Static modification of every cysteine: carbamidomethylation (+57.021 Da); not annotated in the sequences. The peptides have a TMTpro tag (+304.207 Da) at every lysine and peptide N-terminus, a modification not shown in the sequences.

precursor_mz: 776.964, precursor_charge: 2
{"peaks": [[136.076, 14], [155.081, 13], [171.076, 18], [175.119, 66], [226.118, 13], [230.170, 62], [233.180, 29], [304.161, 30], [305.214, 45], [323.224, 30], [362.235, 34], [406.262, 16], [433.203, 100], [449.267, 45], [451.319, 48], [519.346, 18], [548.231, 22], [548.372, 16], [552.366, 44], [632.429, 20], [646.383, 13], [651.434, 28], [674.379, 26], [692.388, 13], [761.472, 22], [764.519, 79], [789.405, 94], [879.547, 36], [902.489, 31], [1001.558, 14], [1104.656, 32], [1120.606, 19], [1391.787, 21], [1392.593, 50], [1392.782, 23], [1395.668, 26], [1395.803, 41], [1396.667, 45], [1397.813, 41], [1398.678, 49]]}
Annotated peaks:
| m/z | ion |
|---|---|
| 789.405 | b5 |
| 764.519 | y4 |
| 451.319 | y1 |
| 449.267 | b2 |
| 305.214 | tag ion |
| 552.366 | y2 |
| 879.547 | y5 |
| 362.235 | b1 |
| 1104.656 | y7 |
| 902.489 | b6 |
| 651.434 | y3 |
| 674.379 | b4 |
| 1001.558 | b7 |
| 646.383 | a4 |
Top candidate: GSPQDLVTK
Estimated confidence: 99%
Competing matches: none close
Mods: only the fixed ones
Monoisotopic mass: 1551.9118 Da
Backbone bonds with an ion: 7 of 8
Source protein: Collagen alpha-1(XII) chain (COL12A1, Q99715)
Neutral mass: 1551.913 Da
Residues whose order the peaks leave open: P3-Q4

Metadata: The sample material stems from Homo sapiens. The digestion used trypsin. Spectra from Orbitrap Exploris 480, fragmentation method HCD.